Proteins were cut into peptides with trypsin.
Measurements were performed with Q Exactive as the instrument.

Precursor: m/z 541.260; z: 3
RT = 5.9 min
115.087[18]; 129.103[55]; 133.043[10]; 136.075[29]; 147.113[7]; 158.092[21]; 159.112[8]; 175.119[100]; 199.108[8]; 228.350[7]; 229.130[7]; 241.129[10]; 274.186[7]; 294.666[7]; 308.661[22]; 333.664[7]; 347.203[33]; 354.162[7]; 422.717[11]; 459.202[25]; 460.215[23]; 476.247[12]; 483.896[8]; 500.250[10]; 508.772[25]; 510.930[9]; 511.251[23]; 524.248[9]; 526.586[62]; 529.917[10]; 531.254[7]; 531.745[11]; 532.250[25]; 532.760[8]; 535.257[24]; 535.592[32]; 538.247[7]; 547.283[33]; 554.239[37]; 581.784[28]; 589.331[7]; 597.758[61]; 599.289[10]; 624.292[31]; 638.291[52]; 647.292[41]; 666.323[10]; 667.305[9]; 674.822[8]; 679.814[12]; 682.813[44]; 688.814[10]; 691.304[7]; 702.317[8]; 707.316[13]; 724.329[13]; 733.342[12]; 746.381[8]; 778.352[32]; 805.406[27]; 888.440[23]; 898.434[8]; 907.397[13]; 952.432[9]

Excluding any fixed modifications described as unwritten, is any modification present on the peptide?
Yes; carbamidomethylation on C9.

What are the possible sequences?
  TRSDRVEAC[Carbamidomethyl]AETAR (99%)

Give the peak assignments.
| m/z | ion |
|---|---|
| 175.119 | y1 |
| 347.203 | y3 |
| 476.247 | y4 |
| 547.283 | y5 |
| 707.316 | y6 |
| 354.162 | y6 2+ |
| 778.352 | y7 |
| 907.397 | y8 |
| 581.784 | y10 2+ |
| 682.813 | y12 2+ |
| 460.215 | b4 |
| 308.661 | b5 2+ |
| 422.717 | b7 2+ |
| 538.247 | b9 2+ |
| 638.291 | b11 2+ |
| 688.814 | b12 2+ |
| 724.329 | b13 2+ |
| 158.092 | y1-NH3 |
| 229.130 | y2-NH3 |
| 241.129 | b2-NH3 |
| 599.289 | b5-NH3 |
| 898.434 | b8-NH3 |
| 679.814 | b12-H2O 2+ |
| 535.257 | precursor-H2O 3+ |
| 535.592 | precursor-NH3 3+ |
| 133.043 | imm. C(cam) |